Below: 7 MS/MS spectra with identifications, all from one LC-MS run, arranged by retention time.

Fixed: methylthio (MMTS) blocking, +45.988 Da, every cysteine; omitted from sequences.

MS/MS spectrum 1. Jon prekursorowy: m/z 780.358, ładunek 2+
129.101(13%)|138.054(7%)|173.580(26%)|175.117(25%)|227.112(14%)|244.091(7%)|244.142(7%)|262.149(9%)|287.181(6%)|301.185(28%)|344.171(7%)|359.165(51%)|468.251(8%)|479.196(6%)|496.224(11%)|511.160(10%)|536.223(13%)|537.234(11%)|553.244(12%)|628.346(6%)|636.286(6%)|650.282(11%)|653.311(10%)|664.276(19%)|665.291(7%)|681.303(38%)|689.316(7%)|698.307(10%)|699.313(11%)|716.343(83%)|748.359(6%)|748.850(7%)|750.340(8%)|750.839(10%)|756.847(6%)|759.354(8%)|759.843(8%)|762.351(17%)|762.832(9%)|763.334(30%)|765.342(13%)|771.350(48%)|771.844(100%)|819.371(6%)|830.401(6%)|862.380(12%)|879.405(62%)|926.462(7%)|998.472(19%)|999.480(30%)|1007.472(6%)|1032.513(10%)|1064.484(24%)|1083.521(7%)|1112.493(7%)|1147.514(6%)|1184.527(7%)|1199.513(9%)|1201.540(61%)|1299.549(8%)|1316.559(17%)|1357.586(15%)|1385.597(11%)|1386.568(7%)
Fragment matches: 175.12: y1 | 879.41: y7 | 1007.47: y8 | 1064.48: y9 | 1201.54: y10 | 1316.56: y11 | 244.14: b2 | 359.17: b3 | 496.22: b4 | 553.24: b5 | 681.30: b6 | 1112.49: b10 | 1199.51: b11 | 1385.60: b12 | 344.17: y2-NH3 | 862.38: y7-NH3 | 1184.53: y10-NH3 | 1299.55: y11-NH3 | 650.28: y11-NH3²⁺ | 227.11: b2-NH3 | 479.20: b4-NH3 | 536.22: b5-NH3 | 664.28: b6-NH3 | 653.31: a6 | 771.35: precursor-H2O²⁺ | 771.84: precursor-NH3²⁺
Leading candidate: SRDHGQPGYNSWR (confident)

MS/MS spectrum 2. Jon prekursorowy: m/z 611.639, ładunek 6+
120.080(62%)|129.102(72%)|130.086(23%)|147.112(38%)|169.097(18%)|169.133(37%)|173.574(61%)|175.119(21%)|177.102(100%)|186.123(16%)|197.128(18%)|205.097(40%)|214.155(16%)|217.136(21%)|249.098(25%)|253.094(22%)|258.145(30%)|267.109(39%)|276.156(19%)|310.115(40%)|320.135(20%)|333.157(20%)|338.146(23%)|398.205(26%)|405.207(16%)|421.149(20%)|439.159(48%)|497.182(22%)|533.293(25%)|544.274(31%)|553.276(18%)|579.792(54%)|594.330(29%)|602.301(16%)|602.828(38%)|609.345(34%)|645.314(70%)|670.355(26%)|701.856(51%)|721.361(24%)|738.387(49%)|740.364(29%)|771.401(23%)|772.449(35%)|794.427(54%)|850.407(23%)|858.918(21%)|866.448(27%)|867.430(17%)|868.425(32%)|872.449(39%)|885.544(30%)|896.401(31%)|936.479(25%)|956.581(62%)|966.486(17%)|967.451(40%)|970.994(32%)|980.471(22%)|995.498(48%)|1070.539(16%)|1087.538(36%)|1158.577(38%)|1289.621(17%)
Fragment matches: 147.11: y1 | 276.16: y2 | 533.29: y4 | 670.36: y5 | 771.40: y6 | 872.45: y7 | 1087.54: y9 | 544.27: y9²⁺ | 1158.58: y10 | 579.79: y10²⁺ | 1289.62: y11 | 645.31: y11²⁺ | 701.86: y12²⁺ | 970.99: y18²⁺ | 205.10: b2 | 333.16: b3 | 1070.54: b10 | 129.10: y1-H2O | 130.09: y1-NH3 | 258.15: y2-H2O | 177.10: a2 | 398.21: int PTAQ | 120.08: immonium F
Leading candidate: GFQPSRPTAQQEPDGKPASSPVIMASQTTHKEEK (fairly confident)

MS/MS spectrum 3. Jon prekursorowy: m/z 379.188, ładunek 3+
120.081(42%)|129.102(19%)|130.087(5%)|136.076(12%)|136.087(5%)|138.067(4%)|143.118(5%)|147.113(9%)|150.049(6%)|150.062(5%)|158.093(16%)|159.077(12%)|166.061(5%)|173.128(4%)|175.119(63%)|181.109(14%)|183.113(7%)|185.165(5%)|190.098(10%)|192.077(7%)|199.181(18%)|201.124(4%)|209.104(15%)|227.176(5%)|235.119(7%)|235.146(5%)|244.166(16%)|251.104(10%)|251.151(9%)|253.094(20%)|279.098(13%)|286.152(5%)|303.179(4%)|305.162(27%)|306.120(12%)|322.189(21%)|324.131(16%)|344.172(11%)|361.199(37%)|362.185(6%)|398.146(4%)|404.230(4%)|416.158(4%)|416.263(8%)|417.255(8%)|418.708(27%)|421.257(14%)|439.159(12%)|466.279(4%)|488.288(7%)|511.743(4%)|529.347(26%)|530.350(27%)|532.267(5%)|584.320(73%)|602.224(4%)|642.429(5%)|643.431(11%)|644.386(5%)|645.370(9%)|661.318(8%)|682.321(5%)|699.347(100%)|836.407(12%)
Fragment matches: 175.12: y1 | 322.19: y2 | 421.26: y3 | 584.32: y4 | 699.35: y5 | 836.41: y6 | 418.71: y6²⁺ | 511.74: y8²⁺ | 158.09: y1-NH3 | 305.16: y2-NH3 | 404.23: y3-NH3 | 682.32: y5-NH3 | 201.12: a2 | 181.11: int AH-CO | 209.10: int AH | 251.10: int DY-CO | 253.09: int HD | 279.10: int DY | 324.13: int DAH | 416.16: int HDY | 439.16: int DAHD | 120.08: immonium F | 136.08: immonium Y
Leading candidate: IDAHDYVFR (confident)

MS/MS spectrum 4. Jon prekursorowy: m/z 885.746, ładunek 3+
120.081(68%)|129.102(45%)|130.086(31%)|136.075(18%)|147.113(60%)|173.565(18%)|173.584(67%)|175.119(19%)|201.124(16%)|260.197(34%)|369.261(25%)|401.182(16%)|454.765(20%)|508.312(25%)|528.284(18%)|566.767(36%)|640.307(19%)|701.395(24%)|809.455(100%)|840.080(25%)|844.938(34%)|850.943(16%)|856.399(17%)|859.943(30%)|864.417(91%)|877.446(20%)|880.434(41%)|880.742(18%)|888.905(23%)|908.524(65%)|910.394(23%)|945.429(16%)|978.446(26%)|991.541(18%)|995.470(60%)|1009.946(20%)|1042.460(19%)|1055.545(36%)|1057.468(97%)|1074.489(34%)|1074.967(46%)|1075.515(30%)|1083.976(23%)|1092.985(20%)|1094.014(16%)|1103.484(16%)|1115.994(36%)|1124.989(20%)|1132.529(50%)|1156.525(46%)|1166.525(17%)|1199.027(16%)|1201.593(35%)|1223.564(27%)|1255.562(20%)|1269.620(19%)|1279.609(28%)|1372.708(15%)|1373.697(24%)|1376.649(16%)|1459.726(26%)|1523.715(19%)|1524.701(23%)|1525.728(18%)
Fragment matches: 147.11: y1 | 260.20: y2 | 508.31: y4 | 880.43: y7 | 995.47: y8 | 1132.53: y9 | 566.77: y9²⁺ | 1279.61: y10 | 640.31: y10²⁺ | 369.26: b3 | 809.46: b7 | 908.52: b8 | 454.77: b8²⁺ | 1055.55: b9 | 528.28: b9²⁺ | 1376.65: b12 | 1523.72: b13 | 945.43: b16²⁺ | 1009.95: b17²⁺ | 1124.99: b19²⁺ | 129.10: y1-H2O | 130.09: y1-NH3 | 978.45: y8-NH3 | 1115.99: b19-H2O²⁺ | 864.42: precursor-CH4SO³⁺ | 120.08: immonium F
Leading candidate: LVRPEVDVM(ox)CTAFHDNEETFLK (confident)

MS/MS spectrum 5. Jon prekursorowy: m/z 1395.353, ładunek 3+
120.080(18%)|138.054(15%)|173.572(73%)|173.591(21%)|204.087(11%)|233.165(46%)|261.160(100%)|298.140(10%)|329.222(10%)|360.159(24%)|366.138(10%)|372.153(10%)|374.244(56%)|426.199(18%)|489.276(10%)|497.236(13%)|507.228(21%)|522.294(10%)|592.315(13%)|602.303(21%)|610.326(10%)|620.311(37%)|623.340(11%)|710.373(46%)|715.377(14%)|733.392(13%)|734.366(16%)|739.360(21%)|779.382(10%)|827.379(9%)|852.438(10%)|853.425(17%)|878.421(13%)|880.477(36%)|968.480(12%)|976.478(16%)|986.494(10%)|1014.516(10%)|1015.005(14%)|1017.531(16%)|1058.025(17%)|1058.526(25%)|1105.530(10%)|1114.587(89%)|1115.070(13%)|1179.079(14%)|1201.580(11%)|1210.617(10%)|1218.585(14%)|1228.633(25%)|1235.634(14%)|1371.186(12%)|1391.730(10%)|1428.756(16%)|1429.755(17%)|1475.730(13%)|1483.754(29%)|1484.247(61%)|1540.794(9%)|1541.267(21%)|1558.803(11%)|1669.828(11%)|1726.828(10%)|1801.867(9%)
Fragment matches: 522.29: y4 | 623.34: y5 | 710.37: y6 | 880.48: y8 | 1017.53: y9 | 1114.59: y10 | 1228.63: y11 | 1428.76: y13 | 1014.52: y19²⁺ | 1058.03: y20²⁺ | 1179.08: y22²⁺ | 1235.63: y23²⁺ | 1483.75: y28²⁺ | 261.16: b2 | 374.24: b3 | 620.31: b5 | 733.39: b6 | 976.48: b8 | 1218.59: b10 | 1210.62: y11-H2O | 602.30: b5-H2O | 715.38: b6-H2O | 233.17: a2 | 592.32: a5 | 298.14: int PEA | 360.16: int LMD | 372.15: int NEQ | 426.20: int PEAQ | 497.24: int PEAQA | 507.23: int FLMD | 120.08: immonium F | 1058.53: y20²⁺+i | 1429.76: y13+i | 1484.25: y28²⁺+i
Leading candidate: IFLMDLNEQNPEAQALEISGGLDQESLNPHGISTFIDK (fairly confident)

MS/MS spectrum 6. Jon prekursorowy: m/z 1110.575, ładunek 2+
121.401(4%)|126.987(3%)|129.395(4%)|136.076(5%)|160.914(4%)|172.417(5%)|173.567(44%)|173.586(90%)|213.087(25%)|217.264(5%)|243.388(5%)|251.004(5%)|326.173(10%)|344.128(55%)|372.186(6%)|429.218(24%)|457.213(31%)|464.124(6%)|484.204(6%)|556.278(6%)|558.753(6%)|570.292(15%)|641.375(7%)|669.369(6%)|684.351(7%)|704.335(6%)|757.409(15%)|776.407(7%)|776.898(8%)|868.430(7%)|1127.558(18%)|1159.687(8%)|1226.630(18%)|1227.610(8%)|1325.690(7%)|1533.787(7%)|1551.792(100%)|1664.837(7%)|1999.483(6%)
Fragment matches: 684.35: y6 | 1127.56: y10 | 1226.63: y11 | 1325.69: y12 | 1551.79: y14 | 776.41: y14²⁺ | 556.28: b5 | 669.37: b6 | 1533.79: y14-H2O | 326.17: int PEV | 344.13: int PDM | 457.21: int PDMI | 136.08: immonium Y
Leading candidate: LVPDMIPEVVSEQVSSYLSK (fairly confident)

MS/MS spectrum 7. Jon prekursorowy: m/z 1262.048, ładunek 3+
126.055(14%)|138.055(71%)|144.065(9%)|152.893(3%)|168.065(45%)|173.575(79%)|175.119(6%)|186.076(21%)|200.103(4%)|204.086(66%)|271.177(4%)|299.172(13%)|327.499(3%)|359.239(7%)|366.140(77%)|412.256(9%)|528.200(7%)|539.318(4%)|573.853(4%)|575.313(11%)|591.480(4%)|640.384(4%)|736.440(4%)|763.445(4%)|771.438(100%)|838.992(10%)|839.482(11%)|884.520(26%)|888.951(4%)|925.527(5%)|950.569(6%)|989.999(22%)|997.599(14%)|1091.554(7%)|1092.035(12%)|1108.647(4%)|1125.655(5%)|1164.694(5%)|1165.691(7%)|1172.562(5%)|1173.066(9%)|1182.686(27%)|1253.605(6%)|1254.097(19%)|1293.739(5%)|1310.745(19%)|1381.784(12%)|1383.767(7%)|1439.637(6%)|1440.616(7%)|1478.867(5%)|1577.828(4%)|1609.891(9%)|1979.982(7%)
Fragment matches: 175.12: y1 | 359.24: y3 | 575.31: y5 | 771.44: y7 | 884.52: y8 | 997.60: y9 | 1125.66: y10 | 1182.69: y11 | 1310.75: y12 | 1381.78: y13 | 1609.89: y15 | 299.17: b3 | 412.26: b4 | 950.57: b10 | 1164.69: b12 | 1108.65: y10-NH3 | 763.45: b8-NH3 | 271.18: a3 | 539.32: int PTGLGL
Leading candidate: QGLLPTGLGLTLLEAQAATGGLVDLAQGQLLPVSEALR (fairly confident)

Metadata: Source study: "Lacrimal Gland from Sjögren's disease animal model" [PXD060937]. Taxonomy: Mus musculus. The study compares the lacrimal gland proteome of a mouse model of Sjögren's disease and aqueous-deficient dry eye with wild-type control mice. Lacrimal glands from 38-week-old male NOD-derived NOR/LtJ mice and age- and sex-matched BALB/c controls were analysed by label-free quantitative proteomics. Lacrimal glands lysed in 8 M urea buffer, sonicated; 200 µg protein digested with trypsin/Lys-C on S-Trap; nanoLC (C18, 120 min gradient) on Orbitrap Fusion, DDA top-20 HCD, label-free quantitation. Sample conditions: material: lacrimal gland; strain: BALB/c; health: healthy control; time: 38 weeks of age; extract: urea lysate, S-Trap tryptic digest. enzyme=trypsin. Peptides were fragmented with HCD and the spectra were recorded on Orbitrap Fusion ETD.